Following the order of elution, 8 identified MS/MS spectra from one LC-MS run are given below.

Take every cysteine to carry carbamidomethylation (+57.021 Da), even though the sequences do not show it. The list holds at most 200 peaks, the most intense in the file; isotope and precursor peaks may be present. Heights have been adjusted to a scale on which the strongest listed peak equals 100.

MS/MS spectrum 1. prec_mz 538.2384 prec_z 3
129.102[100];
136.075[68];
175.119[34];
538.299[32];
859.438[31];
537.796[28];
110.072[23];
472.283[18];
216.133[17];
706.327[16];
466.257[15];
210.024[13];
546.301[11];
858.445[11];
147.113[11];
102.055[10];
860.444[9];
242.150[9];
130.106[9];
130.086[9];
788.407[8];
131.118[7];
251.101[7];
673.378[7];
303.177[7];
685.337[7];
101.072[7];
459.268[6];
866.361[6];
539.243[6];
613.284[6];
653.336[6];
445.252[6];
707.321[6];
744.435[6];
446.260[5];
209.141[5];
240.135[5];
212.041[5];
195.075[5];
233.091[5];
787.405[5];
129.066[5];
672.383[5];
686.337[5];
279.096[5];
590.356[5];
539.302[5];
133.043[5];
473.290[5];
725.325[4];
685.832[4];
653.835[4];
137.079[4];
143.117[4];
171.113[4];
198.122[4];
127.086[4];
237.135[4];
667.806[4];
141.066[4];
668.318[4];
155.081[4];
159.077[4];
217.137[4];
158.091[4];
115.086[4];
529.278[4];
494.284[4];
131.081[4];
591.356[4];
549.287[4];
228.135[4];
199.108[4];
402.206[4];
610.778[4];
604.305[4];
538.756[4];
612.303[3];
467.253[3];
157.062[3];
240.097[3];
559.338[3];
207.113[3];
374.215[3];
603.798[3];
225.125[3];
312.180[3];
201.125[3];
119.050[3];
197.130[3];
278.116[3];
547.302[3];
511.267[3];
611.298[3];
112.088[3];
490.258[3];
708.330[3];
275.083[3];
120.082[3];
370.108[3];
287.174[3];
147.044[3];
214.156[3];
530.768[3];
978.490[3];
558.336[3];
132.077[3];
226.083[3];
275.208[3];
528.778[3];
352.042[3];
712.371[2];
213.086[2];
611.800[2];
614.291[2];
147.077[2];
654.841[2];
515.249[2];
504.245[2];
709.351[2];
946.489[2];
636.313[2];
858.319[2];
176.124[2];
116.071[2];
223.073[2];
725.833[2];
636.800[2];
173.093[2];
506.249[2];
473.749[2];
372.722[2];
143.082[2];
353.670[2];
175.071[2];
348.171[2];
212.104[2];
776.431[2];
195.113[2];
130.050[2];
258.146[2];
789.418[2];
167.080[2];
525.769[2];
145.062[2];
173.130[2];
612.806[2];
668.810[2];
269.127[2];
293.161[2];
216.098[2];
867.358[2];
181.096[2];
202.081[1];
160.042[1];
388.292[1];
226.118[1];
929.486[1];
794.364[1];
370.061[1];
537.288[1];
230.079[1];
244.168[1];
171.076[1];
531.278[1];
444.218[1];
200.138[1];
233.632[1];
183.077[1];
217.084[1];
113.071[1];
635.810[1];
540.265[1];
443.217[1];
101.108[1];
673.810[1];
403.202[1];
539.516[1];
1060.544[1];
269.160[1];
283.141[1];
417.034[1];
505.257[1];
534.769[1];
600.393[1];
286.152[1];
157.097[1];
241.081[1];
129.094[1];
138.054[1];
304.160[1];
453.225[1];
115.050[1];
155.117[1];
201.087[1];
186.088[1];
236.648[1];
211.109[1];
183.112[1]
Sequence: YDNCNSDGSKPTVR 99%
Residues the ladder does not order: S6-D7, G8-K10, P11-V13
Explained peaks: 101.108 immonium K | 112.088 immonium R-NH3 | 133.043 immonium C(cam) | 136.075 immonium Y | 137.079 immonium Y isotope | 158.091 y1-NH3 | 175.119 y1 | 176.124 y1 isotope | 228.135 y4-NH3++ | 236.648 y4++ | 251.101 a2 | 279.096 b2 | 372.722 y7++ | 472.283 y4 | 473.290 y4 isotope | 473.749 y9++ | 530.768 y10++ | 610.778 y11++ | 667.806 y12++ | 725.325 y13++ | 725.833 y13++ isotope | 744.435 y7 | 946.489 y9 | 1060.544 y10

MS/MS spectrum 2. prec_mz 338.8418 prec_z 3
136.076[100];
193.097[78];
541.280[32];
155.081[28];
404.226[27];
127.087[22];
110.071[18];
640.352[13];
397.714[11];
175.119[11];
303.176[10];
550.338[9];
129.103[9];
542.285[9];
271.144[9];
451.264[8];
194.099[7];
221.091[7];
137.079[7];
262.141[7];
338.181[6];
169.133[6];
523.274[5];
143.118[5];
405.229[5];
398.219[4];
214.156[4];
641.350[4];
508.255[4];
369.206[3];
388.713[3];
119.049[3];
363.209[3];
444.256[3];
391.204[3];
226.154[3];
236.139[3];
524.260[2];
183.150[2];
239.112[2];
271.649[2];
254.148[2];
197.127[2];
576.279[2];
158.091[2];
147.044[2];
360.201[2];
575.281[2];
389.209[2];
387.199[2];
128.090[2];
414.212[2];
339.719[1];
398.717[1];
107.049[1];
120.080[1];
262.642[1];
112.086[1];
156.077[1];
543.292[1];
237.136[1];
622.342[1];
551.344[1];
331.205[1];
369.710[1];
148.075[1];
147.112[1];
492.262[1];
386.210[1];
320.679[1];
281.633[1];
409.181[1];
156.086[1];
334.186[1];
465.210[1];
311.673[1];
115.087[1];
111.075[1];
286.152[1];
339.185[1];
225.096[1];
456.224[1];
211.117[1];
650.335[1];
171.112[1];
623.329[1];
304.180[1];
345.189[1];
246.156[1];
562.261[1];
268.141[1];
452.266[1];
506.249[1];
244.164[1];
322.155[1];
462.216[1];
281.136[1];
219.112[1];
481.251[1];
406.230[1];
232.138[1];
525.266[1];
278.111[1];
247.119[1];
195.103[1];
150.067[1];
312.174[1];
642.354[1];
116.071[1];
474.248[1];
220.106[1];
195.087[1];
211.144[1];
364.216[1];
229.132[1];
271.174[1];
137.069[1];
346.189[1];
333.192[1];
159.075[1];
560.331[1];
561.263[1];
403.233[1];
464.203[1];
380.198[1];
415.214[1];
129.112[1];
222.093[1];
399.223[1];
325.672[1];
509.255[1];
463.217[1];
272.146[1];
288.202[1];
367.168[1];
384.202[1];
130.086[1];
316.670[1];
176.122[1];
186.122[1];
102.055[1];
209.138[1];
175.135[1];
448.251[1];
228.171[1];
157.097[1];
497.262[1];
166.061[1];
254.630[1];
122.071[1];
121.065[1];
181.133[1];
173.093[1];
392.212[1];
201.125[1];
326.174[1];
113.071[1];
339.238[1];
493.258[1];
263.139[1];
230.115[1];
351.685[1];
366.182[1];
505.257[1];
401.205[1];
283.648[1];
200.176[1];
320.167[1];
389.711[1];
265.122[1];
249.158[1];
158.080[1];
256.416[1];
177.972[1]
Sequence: GYGPVHTGAR 99%
Residues the ladder does not order: G1-Y2
Explained peaks: 110.071 immonium H | 111.075 immonium H isotope | 112.086 immonium R-NH3 | 127.087 internal GP-CO | 128.090 internal GP-CO isotope | 129.112 immonium R | 136.076 immonium Y | 137.079 immonium Y isotope | 155.081 internal GP | 156.086 internal GP isotope | 158.091 y1-NH3 | 159.075 internal TG | 169.133 internal PV-CO | 175.119 y1 | 176.122 y1 isotope | 193.097 a2 | 194.099 a2 isotope | 195.103 a2 2nd isotope | 197.127 internal PV | 209.138 internal VH-CO | 211.117 internal HT-CO | 221.091 b2 | 222.093 b2 isotope | 229.132 y2-NH3 | 230.115 internal TGA | 237.136 internal VH | 239.112 internal HT | 246.156 y2 | 254.148 internal GPV | 262.141 y5-H2O++ | 262.642 y5-H2O++ isotope | 271.144 y5++ | 271.649 y5++ isotope | 278.111 b3 | 286.152 y3-NH3 | 303.176 y3 | 304.180 y3 isotope | 311.673 y6-H2O++ | 312.174 y6-H2O++ isotope | 320.679 y6++ | 334.186 internal PVH | 338.181 internal VHT | 339.185 internal VHT isotope | 360.201 y7-H2O++ | 369.206 y7++ | 369.710 y7++ isotope | 386.210 y4-H2O | 387.199 y4-NH3 | 388.713 y8-H2O++ | 397.714 y8++ | 398.219 y8++ isotope | 398.717 y8++ 2nd isotope | 404.226 y4 | 405.229 y4 isotope | 406.230 y4 2nd isotope | 456.224 b5-H2O | 523.274 y5-H2O | 524.260 y5-NH3 | 525.266 y5-NH3 isotope | 541.280 y5 | 542.285 y5 isotope | 543.292 y5 2nd isotope | 622.342 y6-H2O | 623.329 y6-NH3 | 640.352 y6 | 641.350 y6 isotope | 642.354 y6 2nd isotope

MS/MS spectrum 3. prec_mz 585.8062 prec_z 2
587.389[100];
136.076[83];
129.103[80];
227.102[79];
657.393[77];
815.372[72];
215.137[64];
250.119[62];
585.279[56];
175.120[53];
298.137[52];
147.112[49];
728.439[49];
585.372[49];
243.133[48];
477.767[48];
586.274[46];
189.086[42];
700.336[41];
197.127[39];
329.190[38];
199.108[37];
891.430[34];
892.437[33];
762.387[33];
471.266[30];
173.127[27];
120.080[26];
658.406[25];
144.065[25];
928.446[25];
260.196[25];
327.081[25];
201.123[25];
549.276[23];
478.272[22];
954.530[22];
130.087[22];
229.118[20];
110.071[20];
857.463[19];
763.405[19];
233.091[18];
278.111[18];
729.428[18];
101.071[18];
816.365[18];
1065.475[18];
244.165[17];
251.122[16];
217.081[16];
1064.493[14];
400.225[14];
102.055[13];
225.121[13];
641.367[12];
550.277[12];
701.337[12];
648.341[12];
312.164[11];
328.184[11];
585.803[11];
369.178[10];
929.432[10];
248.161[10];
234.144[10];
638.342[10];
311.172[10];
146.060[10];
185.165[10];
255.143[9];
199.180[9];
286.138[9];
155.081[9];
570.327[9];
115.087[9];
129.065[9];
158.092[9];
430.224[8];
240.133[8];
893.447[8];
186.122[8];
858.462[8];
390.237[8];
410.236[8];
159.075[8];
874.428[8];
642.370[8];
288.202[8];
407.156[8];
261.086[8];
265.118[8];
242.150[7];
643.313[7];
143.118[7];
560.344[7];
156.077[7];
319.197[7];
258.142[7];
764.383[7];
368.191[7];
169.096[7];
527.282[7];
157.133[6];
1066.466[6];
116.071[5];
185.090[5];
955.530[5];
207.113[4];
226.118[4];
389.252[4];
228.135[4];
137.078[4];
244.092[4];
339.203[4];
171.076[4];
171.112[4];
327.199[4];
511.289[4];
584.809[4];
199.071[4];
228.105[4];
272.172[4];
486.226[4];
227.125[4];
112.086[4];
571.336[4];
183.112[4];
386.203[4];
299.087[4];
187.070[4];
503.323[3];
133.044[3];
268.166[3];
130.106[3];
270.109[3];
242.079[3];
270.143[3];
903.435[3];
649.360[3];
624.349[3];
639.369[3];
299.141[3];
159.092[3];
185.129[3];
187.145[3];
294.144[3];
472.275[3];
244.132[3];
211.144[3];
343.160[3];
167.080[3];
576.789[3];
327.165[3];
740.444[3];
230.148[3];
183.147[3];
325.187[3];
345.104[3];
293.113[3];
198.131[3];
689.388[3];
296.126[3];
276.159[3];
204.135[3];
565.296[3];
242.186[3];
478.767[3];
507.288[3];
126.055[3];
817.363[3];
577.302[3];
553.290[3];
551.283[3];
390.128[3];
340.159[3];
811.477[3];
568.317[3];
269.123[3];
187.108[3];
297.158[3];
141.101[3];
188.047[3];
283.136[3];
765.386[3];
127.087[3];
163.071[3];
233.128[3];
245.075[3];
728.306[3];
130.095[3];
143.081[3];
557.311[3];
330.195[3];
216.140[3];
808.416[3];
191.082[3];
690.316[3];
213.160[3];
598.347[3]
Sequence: DTPEAPGIAATK 99%
Residues the ladder does not order: D1-T2
Explained peaks: 102.055 immonium E | 129.103 y1-H2O | 130.087 y1-NH3 | 130.106 y1-H2O isotope | 147.112 y1 | 189.086 a2 | 199.071 b2-H2O | 217.081 b2 | 230.148 y2-H2O | 248.161 y2 | 286.138 a3 | 296.126 b3-H2O | 319.197 y3 | 390.237 y4 | 477.767 y10++ | 478.272 y10++ isotope | 503.323 y5 | 560.344 y6 | 576.789 prec-H2O++ | 577.302 prec-NH3++ | 585.803 prec++ | 657.393 y7 | 728.439 y8 | 857.463 y9 | 858.462 y9 isotope | 954.530 y10 | 955.530 y10 isotope
Probably co-isolated: ELIDGGDAAPGR [z=2] - 175.120 y1 | 243.133 b2 | 329.190 y3 | 471.266 y5 | 643.313 y7 | 700.336 y8 | 928.446 y10

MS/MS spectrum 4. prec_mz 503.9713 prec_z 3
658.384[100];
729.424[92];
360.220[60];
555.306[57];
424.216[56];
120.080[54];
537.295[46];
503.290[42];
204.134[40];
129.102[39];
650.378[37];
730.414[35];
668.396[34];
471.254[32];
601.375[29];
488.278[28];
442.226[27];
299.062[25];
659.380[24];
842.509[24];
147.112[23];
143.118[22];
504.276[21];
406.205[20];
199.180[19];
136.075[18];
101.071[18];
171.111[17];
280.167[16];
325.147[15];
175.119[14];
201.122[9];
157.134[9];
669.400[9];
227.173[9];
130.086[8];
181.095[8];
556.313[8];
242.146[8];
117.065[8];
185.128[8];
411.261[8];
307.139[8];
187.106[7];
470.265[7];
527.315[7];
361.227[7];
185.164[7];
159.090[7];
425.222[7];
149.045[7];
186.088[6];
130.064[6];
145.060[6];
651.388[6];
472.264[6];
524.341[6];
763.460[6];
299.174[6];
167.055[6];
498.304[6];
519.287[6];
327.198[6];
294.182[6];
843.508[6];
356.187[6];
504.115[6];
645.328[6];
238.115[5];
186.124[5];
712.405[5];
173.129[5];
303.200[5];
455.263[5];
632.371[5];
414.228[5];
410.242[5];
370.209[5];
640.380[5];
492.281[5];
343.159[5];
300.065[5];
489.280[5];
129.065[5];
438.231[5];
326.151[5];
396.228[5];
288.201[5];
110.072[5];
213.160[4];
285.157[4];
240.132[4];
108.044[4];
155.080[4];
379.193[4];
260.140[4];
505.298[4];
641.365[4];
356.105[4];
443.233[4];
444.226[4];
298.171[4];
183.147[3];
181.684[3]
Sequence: SGPTVILLAGLQGVGK 99%
Residues the ladder does not order: S1-G2, P3-T4
Explained peaks: 101.071 immonium Q | 117.065 a2 | 129.065 internal AG | 129.102 y1-H2O | 130.086 y1-NH3 | 143.118 internal GL-CO | 145.060 b2 | 147.112 y1 | 155.080 internal GP | 157.134 internal LA-CO | 171.111 internal GL | 173.129 internal TV-CO | 185.128 internal LA | 185.164 internal VI-CO | 186.088 internal QG | 186.124 y2-H2O | 187.106 y2-NH3 | 199.180 internal IL-CO | 201.122 internal TV | 204.134 y2 | 213.160 internal VI | 227.173 internal IL | 242.146 internal LQ | 303.200 y3 | 325.147 b4-H2O | 326.151 b4-H2O isotope | 343.159 b4 | 356.187 internal GLQG | 360.220 y4 | 361.227 y4 isotope | 370.209 internal AGLQ | 424.216 b5-H2O | 425.222 b5-H2O isotope | 442.226 b5 | 443.233 b5 isotope | 471.254 y5-NH3 | 488.278 y5 | 489.280 y5 isotope | 498.304 prec-NH3+++ | 524.341 internal PTVIL | 527.315 a6 | 537.295 b6-H2O | 555.306 b6 | 556.313 b6 isotope | 601.375 y6 | 641.365 y7-NH3 | 650.378 b7-H2O | 658.384 y7 | 668.396 b7 | 669.400 b7 isotope | 712.405 y8-NH3 | 729.424 y8 | 763.460 b8-H2O | 842.509 y9 | 843.508 y9 isotope

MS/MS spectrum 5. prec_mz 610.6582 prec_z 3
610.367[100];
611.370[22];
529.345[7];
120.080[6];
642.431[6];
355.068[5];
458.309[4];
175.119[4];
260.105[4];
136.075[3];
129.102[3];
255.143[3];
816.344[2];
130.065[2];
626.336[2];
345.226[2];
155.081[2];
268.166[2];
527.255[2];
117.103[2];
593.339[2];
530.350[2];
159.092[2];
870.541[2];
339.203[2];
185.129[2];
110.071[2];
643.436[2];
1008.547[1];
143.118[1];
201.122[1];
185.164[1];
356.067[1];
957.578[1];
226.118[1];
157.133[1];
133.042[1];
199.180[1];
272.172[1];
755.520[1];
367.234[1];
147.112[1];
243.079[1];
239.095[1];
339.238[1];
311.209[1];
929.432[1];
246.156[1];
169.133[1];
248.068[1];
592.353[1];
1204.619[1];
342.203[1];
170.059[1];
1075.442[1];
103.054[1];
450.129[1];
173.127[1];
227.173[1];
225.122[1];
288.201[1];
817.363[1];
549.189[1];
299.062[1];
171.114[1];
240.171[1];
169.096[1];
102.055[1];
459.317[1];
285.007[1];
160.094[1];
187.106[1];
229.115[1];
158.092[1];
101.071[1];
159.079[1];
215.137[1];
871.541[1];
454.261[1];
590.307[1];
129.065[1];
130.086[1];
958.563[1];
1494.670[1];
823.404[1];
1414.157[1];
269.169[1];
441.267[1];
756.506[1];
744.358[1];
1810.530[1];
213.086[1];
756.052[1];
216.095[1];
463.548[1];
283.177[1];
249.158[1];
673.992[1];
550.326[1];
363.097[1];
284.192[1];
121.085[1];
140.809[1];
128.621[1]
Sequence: VCPGIVSCSDILALVAR 99%
Residues the ladder does not order: V1-C2, P3-I5, S7-C8
Explained peaks: 133.042 immonium C(cam) | 158.092 y1-NH3 | 175.119 y1 | 246.156 y2 | 260.105 b2 | 268.166 internal PGI | 269.169 internal PGI isotope | 342.203 internal DIL | 345.226 y3 | 363.097 internal CSD | 367.234 internal PGIV | 450.129 internal SCSD | 458.309 y4 | 527.255 b5 | 529.345 y5 | 530.350 y5 isotope | 626.336 b6 | 642.431 y6 | 643.436 y6 isotope | 755.520 y7 | 870.541 y8 | 871.541 y8 isotope | 957.578 y9 | 1075.442 b10 | 1204.619 y11

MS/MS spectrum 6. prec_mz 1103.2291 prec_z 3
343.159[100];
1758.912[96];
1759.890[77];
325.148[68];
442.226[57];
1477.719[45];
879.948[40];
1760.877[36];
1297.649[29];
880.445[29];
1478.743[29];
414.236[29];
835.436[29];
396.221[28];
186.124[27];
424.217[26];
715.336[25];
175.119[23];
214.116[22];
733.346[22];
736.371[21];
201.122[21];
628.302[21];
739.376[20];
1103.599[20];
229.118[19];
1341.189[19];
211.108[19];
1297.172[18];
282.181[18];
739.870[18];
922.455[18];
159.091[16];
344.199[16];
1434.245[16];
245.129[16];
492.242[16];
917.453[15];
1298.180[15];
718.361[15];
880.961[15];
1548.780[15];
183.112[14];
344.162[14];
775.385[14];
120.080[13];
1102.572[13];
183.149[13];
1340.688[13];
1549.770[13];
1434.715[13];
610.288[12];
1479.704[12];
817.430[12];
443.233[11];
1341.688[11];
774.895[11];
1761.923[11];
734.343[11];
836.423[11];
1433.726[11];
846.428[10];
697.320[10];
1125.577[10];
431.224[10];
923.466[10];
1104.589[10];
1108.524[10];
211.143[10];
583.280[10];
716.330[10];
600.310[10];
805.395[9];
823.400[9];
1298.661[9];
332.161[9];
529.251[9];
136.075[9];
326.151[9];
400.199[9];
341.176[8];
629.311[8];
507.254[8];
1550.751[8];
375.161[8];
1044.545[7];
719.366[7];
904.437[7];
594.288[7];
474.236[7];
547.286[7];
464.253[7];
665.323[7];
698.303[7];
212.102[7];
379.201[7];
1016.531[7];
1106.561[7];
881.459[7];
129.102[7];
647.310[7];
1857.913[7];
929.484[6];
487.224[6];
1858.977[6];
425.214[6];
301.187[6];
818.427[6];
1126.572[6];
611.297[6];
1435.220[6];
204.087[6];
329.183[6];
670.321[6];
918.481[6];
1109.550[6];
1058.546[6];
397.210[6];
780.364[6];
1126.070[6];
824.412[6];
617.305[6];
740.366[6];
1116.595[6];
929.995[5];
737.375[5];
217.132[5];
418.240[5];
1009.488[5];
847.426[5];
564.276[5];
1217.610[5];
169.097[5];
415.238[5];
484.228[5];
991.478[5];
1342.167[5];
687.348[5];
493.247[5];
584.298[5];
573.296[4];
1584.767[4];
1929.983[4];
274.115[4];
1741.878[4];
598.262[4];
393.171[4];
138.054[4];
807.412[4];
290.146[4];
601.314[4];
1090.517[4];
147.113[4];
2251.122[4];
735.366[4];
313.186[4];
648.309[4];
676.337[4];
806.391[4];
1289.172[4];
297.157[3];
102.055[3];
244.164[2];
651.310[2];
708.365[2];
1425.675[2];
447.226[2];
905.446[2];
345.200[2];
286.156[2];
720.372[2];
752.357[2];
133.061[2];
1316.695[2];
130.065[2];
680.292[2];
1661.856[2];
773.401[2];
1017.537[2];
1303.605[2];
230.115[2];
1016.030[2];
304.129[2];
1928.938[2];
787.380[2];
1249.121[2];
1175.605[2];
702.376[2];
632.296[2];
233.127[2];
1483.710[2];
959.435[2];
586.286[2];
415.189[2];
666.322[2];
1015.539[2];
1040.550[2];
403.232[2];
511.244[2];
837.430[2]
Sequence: EVNVWSPFVYGTAVPIAPYNSVALGEEKDR 99%
Taxon: Arabidopsis thaliana; Residues the ladder does not order: E1-V2, P7-V9, Y10-G11, T12-A13, P18-Y19, N20-S21
Explained peaks: 102.055 a1 | 120.080 immonium F | 136.075 immonium Y | 159.091 immonium W | 169.097 internal AP | 175.119 y1 | 183.149 internal PI-CO | 186.124 internal VN-CO | 201.122 a2 | 211.108 b2-H2O | 211.143 internal PI | 212.102 internal GTA-H2O | 214.116 internal VN | 217.132 internal PF-CO | 229.118 b2 | 230.115 internal GTA | 245.129 internal PF | 282.181 internal PIA | 286.156 internal VW | 290.146 y2 | 313.186 internal VNV | 325.148 b3-H2O | 326.151 b3-H2O isotope | 329.183 internal GTAV | 332.161 internal SPF | 343.159 b3 | 344.162 b3 isotope | 344.199 internal PFV | 345.200 internal PFV isotope | 400.199 internal NVW | 414.236 a4 | 415.238 a4 isotope | 418.240 y3 | 424.217 b4-H2O | 431.224 internal SPFV | 442.226 b4 | 443.233 b4 isotope | 547.286 y4 | 564.276 internal PFVYG | 600.310 y11-H2O++ | 610.288 b5-H2O | 628.302 b5 | 665.323 internal PFVYGT | 666.322 internal PFVYGT isotope | 676.337 y5 | 687.348 a6 | 697.320 b6-H2O | 698.303 b6-NH3 | 715.336 b6 | 716.330 y6-NH3 | 733.346 y6 | 734.343 y6 isotope | 739.376 y13++ | 774.895 y14++ | 846.428 y7 | 847.426 y7 isotope | 879.948 y16++ | 880.445 y16++ isotope | 917.453 y8 | 929.484 y17++ | 1015.539 y19++ | 1016.531 y9 | 1017.537 y9 isotope | 1058.546 b9 | 1125.577 y21++ | 1126.070 y21++ isotope | 1126.572 y21++ 2nd isotope | 1217.610 y11 | 1297.172 y24++ | 1340.688 y25++ | 1341.189 y25++ isotope | 1341.688 y25++ 2nd isotope | 1433.726 y26++ | 1477.719 y13 | 1548.780 y14 | 1661.856 y15 | 1741.878 b16-H2O | 1758.912 y16 | 1759.890 b16

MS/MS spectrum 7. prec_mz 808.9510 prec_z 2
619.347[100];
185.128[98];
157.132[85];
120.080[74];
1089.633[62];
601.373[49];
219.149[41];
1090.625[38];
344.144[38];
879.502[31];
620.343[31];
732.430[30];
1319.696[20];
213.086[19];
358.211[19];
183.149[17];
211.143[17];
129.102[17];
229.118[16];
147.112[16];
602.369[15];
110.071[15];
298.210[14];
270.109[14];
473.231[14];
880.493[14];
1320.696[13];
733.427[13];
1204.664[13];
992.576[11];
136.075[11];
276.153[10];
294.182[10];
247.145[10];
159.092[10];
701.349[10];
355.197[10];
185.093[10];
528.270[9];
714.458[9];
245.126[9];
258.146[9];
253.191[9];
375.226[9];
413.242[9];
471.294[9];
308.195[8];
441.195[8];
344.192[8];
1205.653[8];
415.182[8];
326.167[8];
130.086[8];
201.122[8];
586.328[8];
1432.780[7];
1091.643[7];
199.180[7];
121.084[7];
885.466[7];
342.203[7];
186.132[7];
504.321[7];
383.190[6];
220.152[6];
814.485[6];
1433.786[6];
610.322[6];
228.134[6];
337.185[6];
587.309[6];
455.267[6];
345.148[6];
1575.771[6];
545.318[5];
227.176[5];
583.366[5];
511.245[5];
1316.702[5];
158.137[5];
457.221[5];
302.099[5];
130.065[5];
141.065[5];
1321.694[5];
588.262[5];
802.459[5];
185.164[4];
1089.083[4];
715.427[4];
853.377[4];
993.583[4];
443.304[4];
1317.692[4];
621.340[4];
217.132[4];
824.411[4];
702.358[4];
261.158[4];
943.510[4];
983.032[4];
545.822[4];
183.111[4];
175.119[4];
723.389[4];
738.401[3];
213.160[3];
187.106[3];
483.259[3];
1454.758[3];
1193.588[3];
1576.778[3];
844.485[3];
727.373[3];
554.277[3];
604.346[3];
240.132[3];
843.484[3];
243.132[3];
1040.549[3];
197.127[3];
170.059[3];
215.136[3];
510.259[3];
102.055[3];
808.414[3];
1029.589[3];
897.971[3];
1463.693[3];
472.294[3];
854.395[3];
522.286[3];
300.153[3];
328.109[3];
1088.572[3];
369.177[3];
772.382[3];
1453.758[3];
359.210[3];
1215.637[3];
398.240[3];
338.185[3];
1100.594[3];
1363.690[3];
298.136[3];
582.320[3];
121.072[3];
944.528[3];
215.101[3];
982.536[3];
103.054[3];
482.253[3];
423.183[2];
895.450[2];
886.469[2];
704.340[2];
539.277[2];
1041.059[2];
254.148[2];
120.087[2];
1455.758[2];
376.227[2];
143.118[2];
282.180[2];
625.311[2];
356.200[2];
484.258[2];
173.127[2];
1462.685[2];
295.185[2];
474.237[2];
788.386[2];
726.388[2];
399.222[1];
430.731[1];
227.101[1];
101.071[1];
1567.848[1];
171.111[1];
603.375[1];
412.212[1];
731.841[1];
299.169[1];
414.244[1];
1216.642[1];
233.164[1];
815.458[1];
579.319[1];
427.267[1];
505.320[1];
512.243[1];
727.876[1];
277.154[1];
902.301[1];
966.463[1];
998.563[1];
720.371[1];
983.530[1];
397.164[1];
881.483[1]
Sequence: ALLDDPLFLPFVEK 99%
Residues the ladder does not order: A1-L2
Explained peaks: 102.055 immonium E | 120.080 immonium F | 121.084 immonium F isotope | 129.102 y1-H2O | 130.086 y1-NH3 | 147.112 y1 | 157.132 a2 | 158.137 a2 isotope | 183.149 internal PL-CO | 185.093 internal DP-CO | 185.128 b2 | 186.132 b2 isotope | 199.180 internal LL-CO | 201.122 internal LD-CO | 211.143 internal PL | 213.086 internal DP | 217.132 internal PF-CO | 227.176 internal LL | 229.118 internal LD | 233.164 internal LF-CO | 245.126 internal PF | 258.146 y2-H2O | 261.158 internal LF | 276.153 y2 | 277.154 y2 isotope | 298.210 b3 | 342.203 internal LLD | 344.144 internal LDD | 345.148 internal LDD isotope | 358.211 internal PLF | 375.226 y3 | 376.227 y3 isotope | 413.242 b4 | 414.244 b4 isotope | 441.195 internal LDDP | 471.294 internal PLFL | 472.294 internal PLFL isotope | 510.259 b5-H2O | 522.286 y4 | 528.270 b5 | 545.318 y9++ | 545.822 y9++ isotope | 619.347 y5 | 625.311 b6 | 732.430 y6 | 738.401 b7 | 879.502 y7 | 885.466 b8 | 886.469 b8 isotope | 992.576 y8 | 993.583 y8 isotope | 998.563 b9 | 1089.633 y9 | 1204.664 y10 | 1319.696 y11 | 1320.696 y11 isotope | 1321.694 y11 2nd isotope | 1432.780 y12 | 1433.786 y12 isotope
Probably co-isolated: VFPDGLGAVIHTDAWELPPLFK [z=3] - 247.145 b2 | 294.182 y2 | 504.321 y4 | 601.373 y5 | 714.458 y6 | 1215.637 y10

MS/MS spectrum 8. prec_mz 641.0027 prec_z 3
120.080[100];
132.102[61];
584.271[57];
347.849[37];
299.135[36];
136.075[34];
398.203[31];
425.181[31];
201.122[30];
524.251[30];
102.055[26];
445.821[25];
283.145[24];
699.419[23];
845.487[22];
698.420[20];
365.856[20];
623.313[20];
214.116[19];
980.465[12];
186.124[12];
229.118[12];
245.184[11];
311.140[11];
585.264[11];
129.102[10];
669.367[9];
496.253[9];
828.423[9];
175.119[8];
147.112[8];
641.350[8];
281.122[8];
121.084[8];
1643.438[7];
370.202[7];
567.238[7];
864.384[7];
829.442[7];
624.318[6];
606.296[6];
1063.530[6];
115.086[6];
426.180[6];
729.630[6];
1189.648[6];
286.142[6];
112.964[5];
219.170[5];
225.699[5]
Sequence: FYNVVVEELPSNVADLL 90%
Residues the ladder does not order: F1-Y2, V6-E8, L9-D15
Explained peaks: 102.055 immonium E | 120.080 immonium F | 121.084 immonium F isotope | 132.102 y1 | 136.075 immonium Y | 245.184 y2 | 281.122 internal PSN-H2O | 283.145 a2 | 299.135 internal PSN | 311.140 b2 | 398.203 internal PSNV | 425.181 b3 | 426.180 b3 isotope | 496.253 a4 | 524.251 b4 | 606.296 b5-NH3 | 623.313 b5 | 624.318 b5 isotope | 980.465 b8

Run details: Biological source: Arabidopsis thaliana. The study asks how heat stress changes the nuclear proteome of Arabidopsis seedlings. Nuclei were isolated from 15-day-old Col-0 seedlings at 22 °C, after 37 °C for 4 h or 24 h, and after 24 h recovery at 22 °C, with three biological replicates each, and analysed by label-free quantification. Percoll-gradient nuclei isolation from seedlings; nuclear proteins stacked in SDS-PAGE gel, in-gel trypsin digestion; nanoAcquity nanoLC coupled to Q Exactive Plus, data-dependent acquisition, label-free XIC quantification (Proline). Recorded for this sample: strain: Col-0; material: seedling nuclei; time: 15-day-old seedlings; medium: MS medium with 1% sucrose; extract: nuclear protein extract. The protease used was trypsin. Note that the instrument was Q Exactive Plus.